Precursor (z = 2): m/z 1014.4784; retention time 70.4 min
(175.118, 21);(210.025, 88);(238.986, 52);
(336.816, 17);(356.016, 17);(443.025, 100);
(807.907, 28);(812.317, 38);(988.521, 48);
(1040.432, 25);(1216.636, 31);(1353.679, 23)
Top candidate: [Gln->pyro-Glu]-QDSTPYHVEPQEKPAYR (good, 90%)
Mods: cyclisation to pyroglutamate on the N-terminus; Elemental formula: C90H130N24O30; Intensity explained: 38%; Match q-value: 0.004; Measured neutral mass: 2026.942 Da
Peak assignments:
- y(1), 175.118
- b(7), 812.317
- y(8), 988.521
- b(9), 1040.432
- y(10), 1216.636
- y(11), 1353.679

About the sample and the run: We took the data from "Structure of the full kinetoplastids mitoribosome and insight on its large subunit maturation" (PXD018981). The study's record names Leishmania tarentolae and Trypanosoma cruzi cruzi. Cleaved with trypsin. The mass spectrometer used for acquisition was Q Exactive.